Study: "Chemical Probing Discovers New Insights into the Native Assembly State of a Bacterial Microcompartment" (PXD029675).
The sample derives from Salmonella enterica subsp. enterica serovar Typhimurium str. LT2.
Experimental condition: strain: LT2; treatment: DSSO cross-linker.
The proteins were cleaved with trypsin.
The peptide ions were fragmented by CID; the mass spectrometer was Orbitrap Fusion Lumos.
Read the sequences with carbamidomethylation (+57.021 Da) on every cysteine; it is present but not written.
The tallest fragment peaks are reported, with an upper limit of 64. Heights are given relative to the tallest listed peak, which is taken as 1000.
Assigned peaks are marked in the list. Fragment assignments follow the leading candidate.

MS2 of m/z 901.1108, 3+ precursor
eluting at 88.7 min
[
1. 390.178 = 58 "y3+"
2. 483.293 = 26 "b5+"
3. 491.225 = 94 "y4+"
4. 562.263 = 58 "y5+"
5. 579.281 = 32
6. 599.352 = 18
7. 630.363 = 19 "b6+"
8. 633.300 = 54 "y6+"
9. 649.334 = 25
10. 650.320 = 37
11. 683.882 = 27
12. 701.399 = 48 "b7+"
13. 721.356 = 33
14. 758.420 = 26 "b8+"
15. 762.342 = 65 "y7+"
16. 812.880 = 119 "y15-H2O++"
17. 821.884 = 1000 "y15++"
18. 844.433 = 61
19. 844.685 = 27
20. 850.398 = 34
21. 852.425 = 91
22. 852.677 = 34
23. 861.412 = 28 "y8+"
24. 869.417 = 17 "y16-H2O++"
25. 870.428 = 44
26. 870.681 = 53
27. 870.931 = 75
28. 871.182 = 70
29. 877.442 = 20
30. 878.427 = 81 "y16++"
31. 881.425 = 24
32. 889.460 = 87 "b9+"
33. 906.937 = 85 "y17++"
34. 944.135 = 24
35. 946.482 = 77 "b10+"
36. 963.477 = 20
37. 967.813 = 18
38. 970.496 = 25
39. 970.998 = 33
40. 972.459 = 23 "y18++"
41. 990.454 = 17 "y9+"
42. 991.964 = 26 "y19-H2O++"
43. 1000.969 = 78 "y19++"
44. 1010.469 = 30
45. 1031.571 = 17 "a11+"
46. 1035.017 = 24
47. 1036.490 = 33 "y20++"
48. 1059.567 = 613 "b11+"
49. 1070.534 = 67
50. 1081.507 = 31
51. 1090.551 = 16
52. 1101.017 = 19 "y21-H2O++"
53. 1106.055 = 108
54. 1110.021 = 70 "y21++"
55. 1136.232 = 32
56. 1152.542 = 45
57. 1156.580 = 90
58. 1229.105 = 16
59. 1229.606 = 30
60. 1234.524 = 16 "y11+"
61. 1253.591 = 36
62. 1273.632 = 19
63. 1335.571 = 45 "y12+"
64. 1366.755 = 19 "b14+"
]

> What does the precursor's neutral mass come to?
By the relation M = (m/z − 1.00728) × 3, M is 2700.311 Da.

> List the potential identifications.
ALQAVFAGMGLPPITDEEVEAATYAH
P(correct): 0.99

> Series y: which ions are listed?
y3, y4, y5, y6, y7, y8, y9, y11, y12, y15, y16, y17, y18, y19, y20 and y21.

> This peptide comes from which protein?
Propanediol dehydratase large subunit (pduC, P37450, Salmonella typhimurium), residues 418 to 443 (other genes whose proteins hold it: 7).